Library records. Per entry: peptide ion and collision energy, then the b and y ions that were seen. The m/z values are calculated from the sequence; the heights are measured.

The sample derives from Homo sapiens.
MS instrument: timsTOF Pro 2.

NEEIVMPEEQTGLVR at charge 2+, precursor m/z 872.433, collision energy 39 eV
244.093 34 b2
373.135 61 b3
444.293 33 y4
486.219 100 b4
545.341 4 y5
585.288 25 b5
673.399 21 y6
716.328 54 b6
802.442 25 y7
931.484 10 y8
1028.537 89 y9
1159.578 25 y10
1258.646 16 y11
1371.730 8 y12

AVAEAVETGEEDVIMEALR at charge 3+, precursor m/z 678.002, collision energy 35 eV
359.240 80 y3
371.193 100 b4
442.230 77 b5
488.283 56 y4
541.298 61 b6
619.323 52 y5
670.341 62 b7
732.407 76 y6
771.388 58 b8
831.476 51 y7
1201.522 52 b12
1261.609 35 y11

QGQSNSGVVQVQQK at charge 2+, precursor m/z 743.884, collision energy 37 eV
275.171 27 y2
401.178 56 b4
403.230 100 y3
502.298 58 y4
630.357 45 y5
729.425 52 y6
758.343 20 b8
828.494 27 y7
857.411 35 b9
885.515 50 y8
972.547 95 y9
985.470 50 b10
1086.590 23 y10
1173.622 41 y11
1301.681 64 y12
1340.655 37 b13
1358.702 87 y13

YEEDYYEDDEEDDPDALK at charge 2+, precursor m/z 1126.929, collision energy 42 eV
422.156 57 b3
537.183 56 b4
543.314 100 y5
658.341 36 y6
700.246 95 b5
773.368 90 y7
863.309 40 b6
902.410 85 y8
992.352 63 b7
1107.379 19 b8
1146.480 54 y10
1222.406 31 b9
1261.507 68 y11
1351.448 49 b10
1390.549 29 y12
1553.613 37 y13

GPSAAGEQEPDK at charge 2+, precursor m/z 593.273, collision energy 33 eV
242.114 50 b3
313.151 41 b4
359.193 100 y3
488.235 27 y4
616.294 90 y5
745.336 50 y6
802.358 60 y7
827.353 50 b9
873.395 26 y8
924.406 37 b10
944.432 33 y9
1031.464 62 y10
1039.433 50 b11

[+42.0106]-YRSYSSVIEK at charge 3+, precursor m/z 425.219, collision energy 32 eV
276.155 86 y2
362.182 100 b2
389.239 46 y3
449.214 70 b3
488.308 74 y4
885.410 40 b7

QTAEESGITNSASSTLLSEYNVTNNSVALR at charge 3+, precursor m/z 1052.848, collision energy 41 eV
230.114 62 b2
288.203 61 y2
359.240 58 y3
430.193 62 b4
458.309 45 y4
544.296 38 y10++
545.341 45 y5
559.236 41 b5
625.828 31 y11++
646.268 45 b6
659.383 54 y6
690.349 41 y12++
703.289 39 b7
733.865 34 y13++
773.426 55 y7
816.373 55 b8
874.474 73 y8
917.421 100 b9
940.989 71 y17++
973.543 52 y9
1031.464 31 b10
1087.585 57 y10
1118.496 34 b11
1189.533 23 b12
1250.649 19 y11
1276.565 17 b13
1363.597 38 b14
1379.691 39 y12
1464.645 16 b15
1466.723 20 y13
1577.729 38 b16
1579.807 9 y14

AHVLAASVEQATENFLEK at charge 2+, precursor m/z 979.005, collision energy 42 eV
209.103 47 b2
308.172 46 b3
389.239 41 y3
421.256 100 b4
492.293 84 b5
536.308 55 y4
563.330 63 b6
650.351 40 y5
650.362 16 b7
749.430 53 b8
880.441 33 y7
951.478 35 y8
1006.532 42 b10
1077.569 34 b11
1079.537 36 y9
1178.616 22 b12
1208.579 45 y10
1307.648 53 y11
1307.659 41 b13
1394.680 15 y12
1465.717 15 y13
1536.754 36 y14
1568.770 24 b15

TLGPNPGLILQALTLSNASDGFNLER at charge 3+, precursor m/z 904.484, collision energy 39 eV
272.160 44 b3
368.193 51 y6++
483.256 91 b5
531.289 78 y4
605.278 100 y11++
735.378 38 y6
750.414 31 b8
804.405 64 y15++
850.405 61 y7
863.499 74 b9
937.437 21 y8
976.583 44 b10
1008.474 66 y9
1104.641 19 b11
1115.097 55 y21++
1122.517 18 y10
1175.678 31 b12
1209.549 44 y11
1288.762 38 b13
1322.634 99 y12

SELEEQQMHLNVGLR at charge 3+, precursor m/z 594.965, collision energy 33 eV
217.082 20 b2
345.224 57 y3
444.293 7 y4
459.209 52 b4
470.263 51 y8++
558.336 40 y5
662.843 64 y11++
671.420 21 y6
727.364 75 y12++
783.906 100 y13++
808.479 31 y7
939.519 39 y8
1067.578 28 y9
1195.636 18 y10

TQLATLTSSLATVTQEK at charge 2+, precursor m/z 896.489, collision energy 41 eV
276.155 100 y2
343.198 48 b3
404.214 51 y3
414.235 63 b4
505.262 100 y4
515.282 61 b5
604.330 29 y5
628.366 53 b6
705.378 63 y6
729.414 51 b7
776.415 78 y7
816.446 70 b8
889.499 21 y8
903.478 71 b9
976.531 80 y9
1063.563 64 y10
1164.611 29 y11
1378.742 14 y13
1449.780 55 y14
1562.864 26 y15

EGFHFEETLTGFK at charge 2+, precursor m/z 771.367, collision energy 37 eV
294.181 39 y2
334.140 20 b3
351.203 100 y3
452.250 57 y4
471.199 47 b4
565.334 20 y5
618.267 59 b5
666.382 70 y6
747.310 38 b6
795.425 44 y7
876.352 55 b7
924.467 87 y8
977.400 48 b8
1071.536 20 y9
1090.484 26 b9
1191.532 37 b10
1208.595 15 y10
1248.553 45 b11
1395.622 28 b12

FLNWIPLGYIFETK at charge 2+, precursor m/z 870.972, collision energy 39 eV
261.160 7 b2
375.203 76 b3
377.203 78 y3
524.271 31 y4
561.282 99 b4
637.356 26 y5
674.366 46 b5
771.419 53 b6
800.419 37 y6
857.440 22 y7
884.503 45 b7
970.524 56 y8
1067.577 100 y9
1180.661 7 y10
1217.672 34 b10
1366.741 6 y11
1480.783 15 y12